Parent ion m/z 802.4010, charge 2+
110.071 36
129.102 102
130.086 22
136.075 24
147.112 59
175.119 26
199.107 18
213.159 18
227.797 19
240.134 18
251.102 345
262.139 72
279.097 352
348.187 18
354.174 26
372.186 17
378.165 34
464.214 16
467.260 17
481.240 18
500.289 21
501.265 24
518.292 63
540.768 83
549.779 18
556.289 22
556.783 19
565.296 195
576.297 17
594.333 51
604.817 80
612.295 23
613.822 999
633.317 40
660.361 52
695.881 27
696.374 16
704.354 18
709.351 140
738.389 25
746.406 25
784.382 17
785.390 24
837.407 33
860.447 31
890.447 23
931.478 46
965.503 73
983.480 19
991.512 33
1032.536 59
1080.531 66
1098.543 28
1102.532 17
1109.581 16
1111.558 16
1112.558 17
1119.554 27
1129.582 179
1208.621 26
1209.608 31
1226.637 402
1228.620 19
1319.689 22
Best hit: DYVPPTANLDQKDK [very high]
Mods: none; Chemical formula: C70H110N18O25; Theoretical neutral mass: 1602.7890 Da; Precursor mass error: -0.9 ppm; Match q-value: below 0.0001
Peak assignments: y1-H2O+ = 129.102, y1-NH3+ = 130.086, imm(Y) = 136.075, y1+ = 147.112, int(PT) = 199.107, a2+ = 251.102, y2+ = 262.139, b2+ = 279.097, int(DQK) = 372.186, b3+ = 378.165, int(PPTAN) = 481.240, y4-NH3+ = 501.265, y4+ = 518.292, y10-H2O++ = 556.289, y10-NH3++ = 556.783, y10++ = 565.296, y11-H2O++ = 604.817, int(PTANLD) = 612.295, y11++ = 613.822, y5+ = 633.317, y6+ = 746.406, y7+ = 860.447, y8+ = 931.478, y9+ = 1032.536, y10-NH3+ = 1112.558, y10+ = 1129.582, y11-H2O+ = 1208.621, y11-NH3+ = 1209.608, y11+ = 1226.637

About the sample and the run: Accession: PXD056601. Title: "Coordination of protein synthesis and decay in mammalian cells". The origin of the sample is Mus musculus. Digestion protease: trypsin. Instrument = Orbitrap Exploris 480; fragmentation = HCD.